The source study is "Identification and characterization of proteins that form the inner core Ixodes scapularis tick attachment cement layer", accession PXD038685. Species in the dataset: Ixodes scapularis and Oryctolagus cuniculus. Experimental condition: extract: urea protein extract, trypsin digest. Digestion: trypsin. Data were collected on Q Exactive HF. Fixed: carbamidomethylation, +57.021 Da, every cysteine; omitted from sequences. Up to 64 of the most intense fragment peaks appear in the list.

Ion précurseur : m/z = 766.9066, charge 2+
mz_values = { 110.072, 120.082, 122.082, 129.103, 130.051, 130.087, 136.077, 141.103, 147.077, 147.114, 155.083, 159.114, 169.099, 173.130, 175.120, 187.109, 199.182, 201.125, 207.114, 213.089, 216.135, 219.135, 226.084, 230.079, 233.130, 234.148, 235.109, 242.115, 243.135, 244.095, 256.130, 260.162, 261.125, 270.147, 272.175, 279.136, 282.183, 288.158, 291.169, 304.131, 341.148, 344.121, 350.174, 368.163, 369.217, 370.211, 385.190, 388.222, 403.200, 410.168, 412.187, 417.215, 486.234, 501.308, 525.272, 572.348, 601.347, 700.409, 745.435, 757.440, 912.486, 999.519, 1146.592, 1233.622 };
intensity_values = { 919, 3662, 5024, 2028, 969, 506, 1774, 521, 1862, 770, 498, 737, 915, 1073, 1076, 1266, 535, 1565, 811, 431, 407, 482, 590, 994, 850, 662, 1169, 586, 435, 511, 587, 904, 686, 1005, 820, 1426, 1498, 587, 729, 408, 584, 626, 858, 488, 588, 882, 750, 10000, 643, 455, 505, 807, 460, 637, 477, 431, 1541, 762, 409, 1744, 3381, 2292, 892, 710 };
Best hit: VSLSFSPDQALPGSK
Confidence in the match: 99%
Modifications: none; Monoisotopic mass: 1531.7882 Da; Mass error: +6.8 ppm; Explained intensity: 60%; Bond coverage: 12 of 14; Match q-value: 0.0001; Observed mass: 1531.799 Da; Residues the ladder does not order: V1-S2, P7-D8
What each peak is: 120.082 F immonium | 129.103 y1-H2O | 130.087 y1-NH3 | 147.114 y1 | 155.083 int PG | 159.114 a2 | 169.099 b2-H2O | 173.130 int SL-CO | 187.109 b2 | 201.125 int SL | 207.114 int SF-CO | 213.089 int PD | 216.135 y2-H2O | 234.148 y2 | 235.109 int SF | 242.115 int PGS | 244.095 int DQ | 270.147 int SLS-H2O | 282.183 b3-H2O | 288.158 int SLS | 291.169 y3 | 341.148 int PDQ | 369.217 b4-H2O | 370.211 y4-H2O | 388.222 y4 | 412.187 int PDQA | 501.308 y5 | 525.272 int PDQAL | 572.348 y6 | 700.409 y7 | 912.486 y9 | 999.519 y10 | 1146.592 y11 | 1233.622 y12